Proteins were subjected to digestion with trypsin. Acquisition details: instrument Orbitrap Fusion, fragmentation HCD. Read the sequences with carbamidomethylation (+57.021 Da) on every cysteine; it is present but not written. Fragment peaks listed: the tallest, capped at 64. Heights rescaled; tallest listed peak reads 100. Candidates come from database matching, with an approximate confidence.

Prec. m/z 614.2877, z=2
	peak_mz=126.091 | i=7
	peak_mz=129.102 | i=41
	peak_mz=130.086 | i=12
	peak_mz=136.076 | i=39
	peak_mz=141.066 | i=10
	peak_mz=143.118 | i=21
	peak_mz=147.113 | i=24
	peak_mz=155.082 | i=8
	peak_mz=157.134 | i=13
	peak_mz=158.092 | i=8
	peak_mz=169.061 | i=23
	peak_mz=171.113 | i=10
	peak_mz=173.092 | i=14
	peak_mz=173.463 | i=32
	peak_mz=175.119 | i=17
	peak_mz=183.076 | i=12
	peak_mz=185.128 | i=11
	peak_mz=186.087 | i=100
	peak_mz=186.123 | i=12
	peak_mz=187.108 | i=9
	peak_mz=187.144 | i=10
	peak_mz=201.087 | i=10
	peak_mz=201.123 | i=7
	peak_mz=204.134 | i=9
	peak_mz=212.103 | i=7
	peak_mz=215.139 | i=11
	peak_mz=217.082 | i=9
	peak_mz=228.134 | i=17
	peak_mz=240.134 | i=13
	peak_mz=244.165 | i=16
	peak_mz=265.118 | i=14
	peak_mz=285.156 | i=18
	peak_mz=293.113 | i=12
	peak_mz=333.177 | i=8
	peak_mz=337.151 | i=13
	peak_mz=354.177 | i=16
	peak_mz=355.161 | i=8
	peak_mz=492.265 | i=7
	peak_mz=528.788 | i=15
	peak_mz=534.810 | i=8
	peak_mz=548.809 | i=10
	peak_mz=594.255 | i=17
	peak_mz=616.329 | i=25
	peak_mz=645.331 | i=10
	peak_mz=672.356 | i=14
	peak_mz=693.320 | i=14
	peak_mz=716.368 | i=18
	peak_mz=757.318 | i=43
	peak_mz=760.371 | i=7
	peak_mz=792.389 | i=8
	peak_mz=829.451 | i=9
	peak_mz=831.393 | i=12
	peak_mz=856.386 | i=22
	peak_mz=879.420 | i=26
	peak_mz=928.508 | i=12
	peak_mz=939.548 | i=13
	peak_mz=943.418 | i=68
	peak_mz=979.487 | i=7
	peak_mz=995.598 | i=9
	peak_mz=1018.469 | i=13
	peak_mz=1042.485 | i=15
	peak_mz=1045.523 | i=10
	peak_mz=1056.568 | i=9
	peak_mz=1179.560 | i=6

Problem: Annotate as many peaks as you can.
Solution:
ion	m/z
y1+ +K	147.113
y2+ +G	204.134
y3+ +E	333.177
y5+ +NM[Oxidation]	594.255
y6+ +Y	757.318
y7+ +V	856.386
y8+ +S	943.418
y9+ +V	1042.485
b2+ +AN	186.087
b3+ +V	285.156
y1-H2O+	129.102
y1-NH3+	130.086
y2-H2O+	186.123
y2-NH3+	187.108
y6-CH4SO+	693.320
y7-CH4SO+	792.389
y8-CH4SO+	879.420
b2-NH3+	169.061
b4-H2O+	354.177
b4-NH3+	355.161
b8-CH4SO+	831.393
a2+	158.092
Y immonium	136.076

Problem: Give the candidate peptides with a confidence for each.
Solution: {"ANVSVYNM[Oxidation]EGK": "very strong, 99%"}

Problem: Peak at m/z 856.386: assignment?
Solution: m/z 856.386: y7+, the last 7 residues (VYNMEGK), charge 1+.

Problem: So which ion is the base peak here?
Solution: That's b2+ at m/z 186.087, in other words the first 2 residues (AN), charge 1+.